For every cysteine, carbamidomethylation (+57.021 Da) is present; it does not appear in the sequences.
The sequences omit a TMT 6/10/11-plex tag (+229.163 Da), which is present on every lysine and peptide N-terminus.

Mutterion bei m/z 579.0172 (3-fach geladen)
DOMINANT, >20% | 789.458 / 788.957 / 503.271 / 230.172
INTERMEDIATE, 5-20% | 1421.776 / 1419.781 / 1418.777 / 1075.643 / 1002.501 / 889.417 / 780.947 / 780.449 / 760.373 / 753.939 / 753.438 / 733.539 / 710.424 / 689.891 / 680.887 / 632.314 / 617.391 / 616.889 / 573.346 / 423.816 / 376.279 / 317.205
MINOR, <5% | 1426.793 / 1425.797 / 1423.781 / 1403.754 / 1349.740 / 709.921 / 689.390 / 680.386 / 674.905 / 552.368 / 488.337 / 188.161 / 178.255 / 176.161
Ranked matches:
* SADEQEIKK (confidence 99%)
Modifications: only the fixed ones | Chemical formula: C67[13C]12H134N15[15N]3O24 | Calculated monoisotopic mass: 1734.0132 Da | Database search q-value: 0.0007 | Source protein: Chaperone protein DnaJ (dnaJ, B8FUN3) | Position in protein: 14-22 | Order not shown by the fragments: A2-D3
Explained peaks:
m/z 230.17: cleaved tag
m/z 317.21: b1
m/z 376.28: y1
m/z 423.82: y3(2+)
m/z 488.34: y4(2+)
m/z 503.27: b3
m/z 552.37: y5(2+)
m/z 573.35: p-NH3(3+)
m/z 616.89: y6(2+)
m/z 617.39: y6(2+) iso1
m/z 632.31: b4
m/z 680.39: b8(2+)
m/z 680.89: b8(2+) iso1
m/z 709.92: y8(2+)
m/z 710.42: y8(2+) iso1
m/z 733.54: y2
m/z 760.37: b5
m/z 889.42: b6
m/z 1002.50: b7

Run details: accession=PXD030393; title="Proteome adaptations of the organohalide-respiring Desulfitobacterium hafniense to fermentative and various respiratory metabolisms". In terms of species, the sample is from Desulfitobacterium hafniense DCB-2. Enzyme: trypsin. For these measurements the instrument was Orbitrap Fusion Lumos and fragmentation was done by HCD.